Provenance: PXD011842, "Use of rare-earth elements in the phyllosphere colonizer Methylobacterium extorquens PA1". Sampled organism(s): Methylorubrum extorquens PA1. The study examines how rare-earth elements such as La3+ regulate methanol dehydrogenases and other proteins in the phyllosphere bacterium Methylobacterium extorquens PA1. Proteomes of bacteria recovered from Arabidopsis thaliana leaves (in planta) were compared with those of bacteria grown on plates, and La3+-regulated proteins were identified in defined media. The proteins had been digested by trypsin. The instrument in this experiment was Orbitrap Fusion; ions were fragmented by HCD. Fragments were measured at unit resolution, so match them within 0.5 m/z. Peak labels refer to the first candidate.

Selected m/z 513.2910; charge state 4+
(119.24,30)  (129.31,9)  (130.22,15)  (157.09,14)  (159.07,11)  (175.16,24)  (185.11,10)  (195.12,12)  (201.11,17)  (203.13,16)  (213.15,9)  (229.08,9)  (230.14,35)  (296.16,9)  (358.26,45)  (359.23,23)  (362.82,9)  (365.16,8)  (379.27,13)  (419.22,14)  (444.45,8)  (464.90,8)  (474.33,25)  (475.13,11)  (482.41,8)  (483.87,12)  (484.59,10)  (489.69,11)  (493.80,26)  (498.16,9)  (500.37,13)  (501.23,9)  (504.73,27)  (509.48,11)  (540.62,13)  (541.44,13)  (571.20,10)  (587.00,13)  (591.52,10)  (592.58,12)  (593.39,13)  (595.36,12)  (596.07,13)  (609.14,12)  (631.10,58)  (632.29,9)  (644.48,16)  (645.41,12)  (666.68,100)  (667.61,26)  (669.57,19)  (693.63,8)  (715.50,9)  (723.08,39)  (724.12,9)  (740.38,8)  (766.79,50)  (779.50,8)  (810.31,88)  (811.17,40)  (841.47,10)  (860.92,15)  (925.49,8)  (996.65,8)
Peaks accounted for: [(666.68, "y12++"), (810.31, "y15++"), (631.10, "y11++"), (766.79, "y14++"), (723.08, "y13++"), (230.14, "b2"), (474.33, "y4"), (175.16, "y1"), (860.92, "y16++"), (593.39, "y5-H2O"), (540.62, "y15+++"), (595.36, "y10++"), (362.82, "y6++"), (213.15, "b2-NH3")]
Best candidate: TQTTSSLAALRPVLHDAIR (99%)
Modifications: none
Chemical formula: C88H152N28O28
Intensity explained: 42%